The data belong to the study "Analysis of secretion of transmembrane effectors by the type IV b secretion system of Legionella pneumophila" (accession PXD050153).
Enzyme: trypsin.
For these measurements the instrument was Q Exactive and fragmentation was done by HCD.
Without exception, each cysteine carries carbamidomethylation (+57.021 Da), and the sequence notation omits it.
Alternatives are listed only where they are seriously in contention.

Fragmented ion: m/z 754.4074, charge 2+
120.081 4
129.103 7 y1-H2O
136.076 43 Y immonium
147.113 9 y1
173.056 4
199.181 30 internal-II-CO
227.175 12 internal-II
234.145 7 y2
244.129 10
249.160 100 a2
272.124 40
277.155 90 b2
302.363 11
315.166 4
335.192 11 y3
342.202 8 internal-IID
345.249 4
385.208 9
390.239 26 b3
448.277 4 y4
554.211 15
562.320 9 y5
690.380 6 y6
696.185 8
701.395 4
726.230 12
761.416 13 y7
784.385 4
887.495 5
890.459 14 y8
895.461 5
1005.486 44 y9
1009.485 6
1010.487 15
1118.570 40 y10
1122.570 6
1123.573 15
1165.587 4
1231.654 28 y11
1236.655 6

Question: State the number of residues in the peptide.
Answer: 13 amino acid residues.

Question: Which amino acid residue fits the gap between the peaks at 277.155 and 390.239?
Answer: The gap comes to 113.084. The residue that fits is leucine or isoleucine (L/I), residue mass 113.084.

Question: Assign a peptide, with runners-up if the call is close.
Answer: YIIIDEAQNLTSK [firm]
Probable co-eluting peptide: DGVILDNGDYVVVK (2+, m/z 753.40): 173.06 is b2 | 272.12 is b3 | 345.25 is y3 | 385.21 is b4 | 784.39 is b8